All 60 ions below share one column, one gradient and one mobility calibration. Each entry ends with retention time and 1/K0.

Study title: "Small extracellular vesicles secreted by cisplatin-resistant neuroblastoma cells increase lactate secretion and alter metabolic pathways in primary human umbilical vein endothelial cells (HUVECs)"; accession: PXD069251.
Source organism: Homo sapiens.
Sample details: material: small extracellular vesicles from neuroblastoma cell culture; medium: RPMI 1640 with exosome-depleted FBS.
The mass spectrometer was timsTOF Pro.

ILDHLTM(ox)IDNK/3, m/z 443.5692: 23.0 min, 1/K0 0.754
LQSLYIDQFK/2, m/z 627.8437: 34.7 min, 1/K0 0.941
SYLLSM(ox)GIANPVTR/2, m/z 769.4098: 34.7 min, 1/K0 1.009
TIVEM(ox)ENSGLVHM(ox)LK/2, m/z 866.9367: 23.6 min, 1/K0 1.098
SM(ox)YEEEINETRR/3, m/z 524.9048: 13.5 min, 1/K0 0.801
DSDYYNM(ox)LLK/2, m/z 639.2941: 31.6 min, 1/K0 0.934
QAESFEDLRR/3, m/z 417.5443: 16.0 min, 1/K0 0.745
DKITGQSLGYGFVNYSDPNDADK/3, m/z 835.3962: 34.2 min, 1/K0 0.928
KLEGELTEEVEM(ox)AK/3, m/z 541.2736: 23.8 min, 1/K0 0.823
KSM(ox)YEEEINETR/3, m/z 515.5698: 13.0 min, 1/K0 0.802
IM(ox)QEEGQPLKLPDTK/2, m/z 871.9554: 22.3 min, 1/K0 1.066
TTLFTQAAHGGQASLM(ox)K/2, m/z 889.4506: 21.6 min, 1/K0 1.238
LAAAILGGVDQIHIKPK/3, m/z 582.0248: 32.6 min, 1/K0 0.876
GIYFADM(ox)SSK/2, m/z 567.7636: 21.5 min, 1/K0 0.878
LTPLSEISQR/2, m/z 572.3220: 27.4 min, 1/K0 0.897
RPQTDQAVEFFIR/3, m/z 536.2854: 33.2 min, 1/K0 0.811
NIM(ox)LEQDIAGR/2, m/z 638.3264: 26.5 min, 1/K0 0.911
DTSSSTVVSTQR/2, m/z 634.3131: 11.6 min, 1/K0 0.924
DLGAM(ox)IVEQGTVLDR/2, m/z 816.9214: 38.6 min, 1/K0 1.034
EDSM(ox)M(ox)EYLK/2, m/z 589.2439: 14.3 min, 1/K0 0.899
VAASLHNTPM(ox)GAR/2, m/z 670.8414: 10.2 min, 1/K0 0.978
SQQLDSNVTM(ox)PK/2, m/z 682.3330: 13.9 min, 1/K0 0.992
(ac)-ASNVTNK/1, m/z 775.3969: 10.6 min, 1/K0 1.155
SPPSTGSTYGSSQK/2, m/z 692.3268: 9.7 min, 1/K0 0.950
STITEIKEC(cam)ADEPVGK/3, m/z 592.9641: 21.5 min, 1/K0 0.844
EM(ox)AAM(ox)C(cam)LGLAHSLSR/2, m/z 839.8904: 22.6 min, 1/K0 1.054
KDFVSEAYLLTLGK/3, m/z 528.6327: 41.3 min, 1/K0 0.825
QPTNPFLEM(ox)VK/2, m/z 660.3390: 30.1 min, 1/K0 0.940
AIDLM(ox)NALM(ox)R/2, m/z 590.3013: 29.3 min, 1/K0 0.897
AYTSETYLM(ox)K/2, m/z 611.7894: 17.9 min, 1/K0 0.922
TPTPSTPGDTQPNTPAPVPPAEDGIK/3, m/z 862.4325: 27.8 min, 1/K0 0.971
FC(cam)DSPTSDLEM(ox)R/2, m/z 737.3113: 21.6 min, 1/K0 0.987
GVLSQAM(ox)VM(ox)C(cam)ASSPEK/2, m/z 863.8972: 20.4 min, 1/K0 1.065
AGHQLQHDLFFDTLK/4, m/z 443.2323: 31.3 min, 1/K0 0.792
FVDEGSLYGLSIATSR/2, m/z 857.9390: 41.0 min, 1/K0 1.055
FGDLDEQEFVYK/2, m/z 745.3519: 35.4 min, 1/K0 1.001
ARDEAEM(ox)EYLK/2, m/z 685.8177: 12.5 min, 1/K0 0.964
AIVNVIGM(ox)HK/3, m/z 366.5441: 18.0 min, 1/K0 0.720
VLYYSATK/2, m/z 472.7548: 16.7 min, 1/K0 0.809
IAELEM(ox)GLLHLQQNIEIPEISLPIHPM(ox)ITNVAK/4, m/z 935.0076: 54.9 min, 1/K0 1.087
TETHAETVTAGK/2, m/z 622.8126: 7.8 min, 1/K0 0.908
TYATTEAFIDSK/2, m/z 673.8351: 25.7 min, 1/K0 0.949
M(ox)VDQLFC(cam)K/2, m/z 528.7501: 22.2 min, 1/K0 0.843
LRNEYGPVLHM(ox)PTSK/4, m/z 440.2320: 15.4 min, 1/K0 0.782
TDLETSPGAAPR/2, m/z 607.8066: 14.8 min, 1/K0 0.884
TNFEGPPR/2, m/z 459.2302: 13.2 min, 1/K0 0.780
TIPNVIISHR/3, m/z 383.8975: 22.1 min, 1/K0 0.732
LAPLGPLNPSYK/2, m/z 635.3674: 32.6 min, 1/K0 0.936
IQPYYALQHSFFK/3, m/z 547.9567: 38.1 min, 1/K0 0.844
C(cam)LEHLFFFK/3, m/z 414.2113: 40.0 min, 1/K0 0.780
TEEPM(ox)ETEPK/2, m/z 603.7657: 9.9 min, 1/K0 0.875
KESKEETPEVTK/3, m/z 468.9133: 8.8 min, 1/K0 0.794
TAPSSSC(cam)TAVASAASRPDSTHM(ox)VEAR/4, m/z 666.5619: 14.6 min, 1/K0 0.919
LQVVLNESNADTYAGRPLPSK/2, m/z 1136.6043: 29.2 min, 1/K0 1.287
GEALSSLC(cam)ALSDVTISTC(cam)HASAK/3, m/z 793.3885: 38.2 min, 1/K0 0.958
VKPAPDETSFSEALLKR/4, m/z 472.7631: 27.3 min, 1/K0 0.801
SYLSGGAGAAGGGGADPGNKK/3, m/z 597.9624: 12.2 min, 1/K0 0.938
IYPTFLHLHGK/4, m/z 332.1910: 25.5 min, 1/K0 0.692
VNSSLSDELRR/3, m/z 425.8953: 16.3 min, 1/K0 0.739
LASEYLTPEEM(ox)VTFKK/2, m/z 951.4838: 29.3 min, 1/K0 1.159